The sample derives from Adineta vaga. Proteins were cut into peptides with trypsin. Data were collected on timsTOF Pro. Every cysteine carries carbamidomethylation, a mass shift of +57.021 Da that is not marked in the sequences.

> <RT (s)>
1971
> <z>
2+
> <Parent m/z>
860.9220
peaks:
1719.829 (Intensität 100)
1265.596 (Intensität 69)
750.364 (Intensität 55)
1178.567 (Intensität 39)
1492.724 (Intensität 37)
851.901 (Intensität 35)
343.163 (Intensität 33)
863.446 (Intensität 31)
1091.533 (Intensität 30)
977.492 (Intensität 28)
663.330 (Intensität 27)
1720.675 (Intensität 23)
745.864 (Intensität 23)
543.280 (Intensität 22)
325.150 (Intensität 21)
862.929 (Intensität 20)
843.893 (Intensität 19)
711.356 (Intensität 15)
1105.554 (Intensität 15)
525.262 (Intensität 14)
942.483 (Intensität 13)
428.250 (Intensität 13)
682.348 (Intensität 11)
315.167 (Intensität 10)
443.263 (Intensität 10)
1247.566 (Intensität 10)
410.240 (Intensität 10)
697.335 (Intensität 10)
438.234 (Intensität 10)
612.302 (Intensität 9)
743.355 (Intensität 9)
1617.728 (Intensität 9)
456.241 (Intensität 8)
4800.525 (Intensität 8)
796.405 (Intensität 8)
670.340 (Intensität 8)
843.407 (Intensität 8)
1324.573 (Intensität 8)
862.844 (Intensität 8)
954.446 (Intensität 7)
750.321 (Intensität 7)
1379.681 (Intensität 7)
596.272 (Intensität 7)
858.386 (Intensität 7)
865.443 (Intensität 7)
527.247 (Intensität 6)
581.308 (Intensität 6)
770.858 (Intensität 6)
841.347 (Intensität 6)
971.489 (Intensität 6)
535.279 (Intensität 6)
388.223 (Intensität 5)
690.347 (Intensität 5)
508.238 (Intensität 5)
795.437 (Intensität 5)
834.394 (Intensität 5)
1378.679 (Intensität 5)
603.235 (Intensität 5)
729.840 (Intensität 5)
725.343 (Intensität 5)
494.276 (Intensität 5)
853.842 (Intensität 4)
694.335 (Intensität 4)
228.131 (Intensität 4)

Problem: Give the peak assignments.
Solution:
- 663.33: y6
- 750.36: y7 +S
- 863.45: y8 +L
- 977.49: y9 +N
- 1091.53: y10 +N
- 1178.57: y11 +S
- 1265.60: y12 +S
- 1378.68: y13 +L
- 1492.72: y14 +N
- 796.41: y15++ +V
- 343.16: b3 +EVN
- 456.24: b4 +L
- 543.28: b5 +S
- 858.39: b8 +SNN
- 971.49: b9 +L
- 388.22: y4-H2O
- 325.15: b3-H2O
- 438.23: b4-H2O
- 525.26: b5-H2O
- 612.30: b6-H2O
- 954.45: b9-NH3
- 315.17: a3
- 428.25: a4
- 1379.68: y13 M+1

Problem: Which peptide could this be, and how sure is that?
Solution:
#1 EVNLSSNNLSEQTGTK	0.99

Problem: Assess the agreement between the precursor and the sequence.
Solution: The calculated m/z equals 860.9210; accordingly, the error equals +1.1 ppm.

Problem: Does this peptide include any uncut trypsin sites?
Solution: Missed cleavages: none.

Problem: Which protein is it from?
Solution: T-complex-associated testis-expressed protein 1 (EDS130_LOCUS31298, A0A813YNL4, Adineta ricciae), residues 403 to 418; the same sequence is also encoded elsewhere (other genes: 1).

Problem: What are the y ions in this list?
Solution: y6, y7, y8, y9, y10, y11, y12, y13, y14 and y15.